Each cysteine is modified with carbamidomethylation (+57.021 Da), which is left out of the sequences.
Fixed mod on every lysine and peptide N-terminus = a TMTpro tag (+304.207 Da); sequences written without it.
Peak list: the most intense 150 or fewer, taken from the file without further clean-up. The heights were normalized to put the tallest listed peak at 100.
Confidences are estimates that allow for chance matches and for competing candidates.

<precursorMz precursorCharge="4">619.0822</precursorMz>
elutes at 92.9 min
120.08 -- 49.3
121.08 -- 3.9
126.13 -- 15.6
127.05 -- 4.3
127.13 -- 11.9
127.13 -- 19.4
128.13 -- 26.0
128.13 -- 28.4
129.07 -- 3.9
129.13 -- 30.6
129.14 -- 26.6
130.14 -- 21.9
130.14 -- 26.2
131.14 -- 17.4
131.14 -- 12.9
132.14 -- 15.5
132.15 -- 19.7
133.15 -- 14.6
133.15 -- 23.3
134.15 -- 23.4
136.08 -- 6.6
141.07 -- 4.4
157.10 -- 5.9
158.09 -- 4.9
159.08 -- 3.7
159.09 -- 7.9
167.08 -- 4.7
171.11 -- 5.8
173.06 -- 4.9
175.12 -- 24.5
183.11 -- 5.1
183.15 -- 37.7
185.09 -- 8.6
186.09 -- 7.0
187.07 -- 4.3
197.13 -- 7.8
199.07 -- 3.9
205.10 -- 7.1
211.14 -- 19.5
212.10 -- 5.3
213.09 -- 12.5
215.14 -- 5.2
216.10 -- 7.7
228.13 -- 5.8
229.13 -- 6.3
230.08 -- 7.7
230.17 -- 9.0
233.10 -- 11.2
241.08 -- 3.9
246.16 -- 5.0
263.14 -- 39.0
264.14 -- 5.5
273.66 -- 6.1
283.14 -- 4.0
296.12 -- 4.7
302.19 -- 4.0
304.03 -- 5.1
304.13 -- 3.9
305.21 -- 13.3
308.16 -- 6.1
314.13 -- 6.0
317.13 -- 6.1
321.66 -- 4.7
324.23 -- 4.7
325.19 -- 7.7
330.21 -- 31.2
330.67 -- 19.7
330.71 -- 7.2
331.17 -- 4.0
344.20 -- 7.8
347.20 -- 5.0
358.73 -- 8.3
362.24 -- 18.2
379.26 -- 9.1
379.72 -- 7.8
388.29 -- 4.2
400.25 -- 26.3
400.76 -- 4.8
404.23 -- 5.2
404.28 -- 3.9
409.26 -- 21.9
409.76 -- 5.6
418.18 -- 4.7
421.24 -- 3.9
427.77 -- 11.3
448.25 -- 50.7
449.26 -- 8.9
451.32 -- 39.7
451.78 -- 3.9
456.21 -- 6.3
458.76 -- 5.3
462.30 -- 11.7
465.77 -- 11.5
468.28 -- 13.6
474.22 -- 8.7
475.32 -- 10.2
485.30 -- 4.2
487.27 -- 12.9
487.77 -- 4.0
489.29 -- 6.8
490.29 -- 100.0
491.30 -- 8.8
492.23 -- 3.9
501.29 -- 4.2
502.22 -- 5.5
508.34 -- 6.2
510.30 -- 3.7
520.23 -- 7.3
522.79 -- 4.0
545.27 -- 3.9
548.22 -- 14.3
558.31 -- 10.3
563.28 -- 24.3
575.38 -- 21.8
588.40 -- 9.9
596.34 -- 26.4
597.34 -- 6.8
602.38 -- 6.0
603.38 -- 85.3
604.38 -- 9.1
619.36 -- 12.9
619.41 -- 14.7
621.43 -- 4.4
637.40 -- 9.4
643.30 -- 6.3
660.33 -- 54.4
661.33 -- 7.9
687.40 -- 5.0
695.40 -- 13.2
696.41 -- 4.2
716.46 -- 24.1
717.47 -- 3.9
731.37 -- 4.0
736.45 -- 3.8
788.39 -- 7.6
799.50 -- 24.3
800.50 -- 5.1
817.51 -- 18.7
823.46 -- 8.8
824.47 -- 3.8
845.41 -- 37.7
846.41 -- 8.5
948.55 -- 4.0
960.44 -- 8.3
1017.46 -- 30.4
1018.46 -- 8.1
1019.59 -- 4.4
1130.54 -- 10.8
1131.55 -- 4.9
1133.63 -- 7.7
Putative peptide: GQILTMANPIIGN(+0.98)GGAPDTTAR (very strong, 99%)
Modified residues: deamidation on N13; Formula: C99[13C]7H178N28[15N]2O35S; Intensity explained: 65%; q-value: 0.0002; Order taken from the database: P9-I10
Fragment matches:
490.29  b2
603.38  b3
660.33  y6
448.25  y4
183.15  internal PI-CO
845.41  y9
129.13  reporter
1017.46  y11
128.13  reporter
129.14  reporter
130.14  reporter
128.13  reporter
175.12  y1
563.28  y5
799.50  b5-H2O
716.46  b4
134.15  reporter
133.15  reporter
130.14  reporter
575.38  a3
132.15  reporter
330.67  y6^2+
211.14  internal PI
127.13  reporter
817.51  b5
362.24  b1
131.14  reporter
126.13  reporter
132.14  reporter
133.15  reporter
305.21  whole tag
131.14  reporter
213.09  internal PD
127.13  reporter
462.30  a2
233.10  internal TM
1130.54  y12
604.38  b3 isotope
449.26  y4 isotope
491.30  b2 isotope
185.09  internal PD-CO
846.41  y9 isotope
960.44  y10
1018.46  y11 isotope
661.33  y6 isotope
197.13  internal LT-H2O
325.19  internal NPI
230.08  internal GN(+0.98)G
1133.63  b8
788.39  y8
205.10  internal TM-CO
186.09  internal AN
229.13  y2-NH3
643.30  y6-NH3
317.13  internal MAN
314.13  internal PDT
171.11  internal IG
212.10  internal NP
215.14  internal LT
800.50  b5-H2O isotope
347.20  y3
246.16  y2
173.06  internal GN(+0.98)
158.09  y1-NH3
1131.55  y12 isotope
296.12  internal PDT-H2O
418.18  internal TMAN
324.23  internal PII
321.66  y6-H2O^2+
1019.59  b7
948.55  b6
283.14  internal ANP
731.37  y7
331.17  y6^2+ isotope
304.13  internal TMA
717.47  b4 isotope
545.27  y5-H2O
129.07  internal GA

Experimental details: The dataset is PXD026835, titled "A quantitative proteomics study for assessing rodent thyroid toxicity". Sample: Rattus norvegicus. Enzyme: trypsin. Instrument: Q Exactive HF; fragmentation: HCD.